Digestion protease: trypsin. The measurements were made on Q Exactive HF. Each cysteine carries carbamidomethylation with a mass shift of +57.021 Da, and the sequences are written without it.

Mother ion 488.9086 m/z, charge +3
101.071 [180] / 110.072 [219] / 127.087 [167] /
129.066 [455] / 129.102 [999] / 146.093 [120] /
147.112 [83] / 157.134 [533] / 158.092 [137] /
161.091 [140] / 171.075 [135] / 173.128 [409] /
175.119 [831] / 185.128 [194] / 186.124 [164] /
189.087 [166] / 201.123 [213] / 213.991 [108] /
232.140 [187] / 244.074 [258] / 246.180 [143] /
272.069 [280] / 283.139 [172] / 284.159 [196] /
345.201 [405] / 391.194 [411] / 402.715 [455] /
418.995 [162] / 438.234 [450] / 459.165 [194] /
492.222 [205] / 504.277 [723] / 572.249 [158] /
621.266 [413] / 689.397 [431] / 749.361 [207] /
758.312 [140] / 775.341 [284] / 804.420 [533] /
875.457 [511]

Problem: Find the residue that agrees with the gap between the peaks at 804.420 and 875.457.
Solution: Spacing 71.037 -> alanine (A), residue mass 71.037.

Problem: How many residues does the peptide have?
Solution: 13 amino acid residues.

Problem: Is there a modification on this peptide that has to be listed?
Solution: Yep: deamidation on N7.

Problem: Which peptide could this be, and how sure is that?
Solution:
#1 QCTSIAN[+0.9840]GKITDR 0.99

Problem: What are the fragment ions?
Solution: y1 +R (175.12) | y3 +TD (391.19) | y4 +I (504.28) | y6 +GK (689.40) | y6²⁺ (345.20) | y7 +N[+0.9840] (804.42) | y7²⁺ (402.72) | y8 +A (875.46) | y8²⁺ (438.23) | y1-NH3 (158.09) | b2-NH3 (272.07) | b4-H2O (459.17) | b5-H2O (572.25) | b7-H2O (758.31) | a1 (101.07) | IA-CO internal (157.13) | TS-CO internal (161.09) | TS-H2O internal (171.08) | SI-CO internal (173.13) | IA internal (185.13) | GK internal (186.12) | TS internal (189.09) | SI internal (201.12)